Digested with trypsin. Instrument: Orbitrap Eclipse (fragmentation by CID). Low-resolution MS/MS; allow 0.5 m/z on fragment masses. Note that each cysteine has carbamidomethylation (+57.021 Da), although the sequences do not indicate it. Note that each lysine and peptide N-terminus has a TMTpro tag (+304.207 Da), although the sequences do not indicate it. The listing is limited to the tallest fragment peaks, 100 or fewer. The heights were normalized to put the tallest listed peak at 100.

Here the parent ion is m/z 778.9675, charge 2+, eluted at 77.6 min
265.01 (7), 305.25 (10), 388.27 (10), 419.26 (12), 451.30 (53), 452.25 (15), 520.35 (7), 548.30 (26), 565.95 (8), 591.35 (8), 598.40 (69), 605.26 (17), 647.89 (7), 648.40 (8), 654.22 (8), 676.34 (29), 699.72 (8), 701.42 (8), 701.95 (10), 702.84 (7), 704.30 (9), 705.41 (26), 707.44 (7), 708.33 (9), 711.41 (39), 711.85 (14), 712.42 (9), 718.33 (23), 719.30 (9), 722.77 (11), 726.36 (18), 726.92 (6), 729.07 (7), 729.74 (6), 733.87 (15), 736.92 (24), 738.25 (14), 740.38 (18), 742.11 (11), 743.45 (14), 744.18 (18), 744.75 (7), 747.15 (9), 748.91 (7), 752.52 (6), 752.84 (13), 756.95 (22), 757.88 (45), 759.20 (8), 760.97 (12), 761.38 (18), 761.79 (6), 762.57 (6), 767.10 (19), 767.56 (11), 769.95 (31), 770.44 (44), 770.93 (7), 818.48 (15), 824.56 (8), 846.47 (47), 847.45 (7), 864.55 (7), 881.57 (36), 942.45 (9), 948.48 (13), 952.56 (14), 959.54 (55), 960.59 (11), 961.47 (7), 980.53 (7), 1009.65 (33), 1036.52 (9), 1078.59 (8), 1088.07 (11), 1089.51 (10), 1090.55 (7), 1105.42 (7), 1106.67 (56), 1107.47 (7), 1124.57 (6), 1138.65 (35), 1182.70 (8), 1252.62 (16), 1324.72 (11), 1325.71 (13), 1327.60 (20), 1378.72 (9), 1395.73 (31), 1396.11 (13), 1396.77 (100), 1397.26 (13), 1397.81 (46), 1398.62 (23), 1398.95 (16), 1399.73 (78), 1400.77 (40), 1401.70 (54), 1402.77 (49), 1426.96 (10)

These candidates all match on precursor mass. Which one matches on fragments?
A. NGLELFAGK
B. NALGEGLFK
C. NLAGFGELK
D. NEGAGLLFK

The peptide is NEGAGLLFK (D). Matched b and y ions: 6 for A, 8 for B, 5 for C and 16 for D.

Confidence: 99%
Identified fragments: y2 at 598.40 | b8 at 1106.67 | b7 at 959.54 | y1 at 451.30 | b6 at 846.47 | prec-H2O 2+ at 770.44 | y3 at 711.41 | y5 at 881.57 | y8 at 1138.65 | y7 at 1009.65 | b4 at 676.34 | b2 at 548.30 | a5 at 705.41 | b3 at 605.26 | y1 iso1 at 452.25 | a6 at 818.48 | y6 at 952.56 | b1 at 419.26 | b7 iso1 at 960.59 | b8-NH3 at 1089.51 | b7-NH3 at 942.45 | a8 at 1078.59 | y4 at 824.56 | a4 at 648.40 | y5-NH3 at 864.55 | b8 iso1 at 1107.47 | a2 at 520.35 | b6 iso1 at 847.45 | b8-NH3 iso1 at 1090.55